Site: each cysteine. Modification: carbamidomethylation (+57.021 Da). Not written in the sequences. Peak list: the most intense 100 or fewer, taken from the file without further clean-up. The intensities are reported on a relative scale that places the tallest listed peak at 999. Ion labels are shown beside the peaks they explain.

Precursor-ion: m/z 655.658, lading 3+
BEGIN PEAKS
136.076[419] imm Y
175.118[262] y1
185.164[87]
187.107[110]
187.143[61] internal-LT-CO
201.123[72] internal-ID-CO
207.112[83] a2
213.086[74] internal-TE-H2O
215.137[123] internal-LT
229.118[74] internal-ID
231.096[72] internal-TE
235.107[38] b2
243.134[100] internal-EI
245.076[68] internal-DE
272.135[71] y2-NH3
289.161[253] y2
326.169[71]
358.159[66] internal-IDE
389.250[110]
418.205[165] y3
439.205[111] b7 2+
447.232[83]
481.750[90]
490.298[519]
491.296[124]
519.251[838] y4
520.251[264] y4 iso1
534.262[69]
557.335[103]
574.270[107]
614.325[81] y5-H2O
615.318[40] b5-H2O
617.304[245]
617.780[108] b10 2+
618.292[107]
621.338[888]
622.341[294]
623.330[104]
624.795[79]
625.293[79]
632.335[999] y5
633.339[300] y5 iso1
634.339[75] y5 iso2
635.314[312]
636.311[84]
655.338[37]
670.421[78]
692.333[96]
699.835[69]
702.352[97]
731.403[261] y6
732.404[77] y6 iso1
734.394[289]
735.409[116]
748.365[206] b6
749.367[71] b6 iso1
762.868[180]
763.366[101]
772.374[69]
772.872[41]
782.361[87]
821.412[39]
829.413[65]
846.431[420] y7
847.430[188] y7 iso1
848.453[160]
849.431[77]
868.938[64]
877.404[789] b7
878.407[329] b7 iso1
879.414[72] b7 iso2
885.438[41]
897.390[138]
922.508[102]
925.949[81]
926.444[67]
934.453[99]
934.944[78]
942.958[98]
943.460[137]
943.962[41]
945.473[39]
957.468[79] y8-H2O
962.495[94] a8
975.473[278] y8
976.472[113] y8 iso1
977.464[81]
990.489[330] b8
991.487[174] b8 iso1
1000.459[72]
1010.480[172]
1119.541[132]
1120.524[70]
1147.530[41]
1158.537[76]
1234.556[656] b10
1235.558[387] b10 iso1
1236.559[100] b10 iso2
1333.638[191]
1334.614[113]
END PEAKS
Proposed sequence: YAERIDEIEDVLTENR
Match confidence: 0.99
Mods: none
Share of listed intensity explained: 57%
Bond coverage: 11 of 15
Protein match: Complex I-49kD (100114733, A0A7M6UFJ3)
Position in protein: 255-270
Measured neutral mass: 1963.952 Da

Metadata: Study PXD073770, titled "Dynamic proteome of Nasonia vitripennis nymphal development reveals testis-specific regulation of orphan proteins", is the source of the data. Derived from Nasonia vitripennis. The peptides result from digestion with trypsin. MS/MS acquired on Q Exactive HF.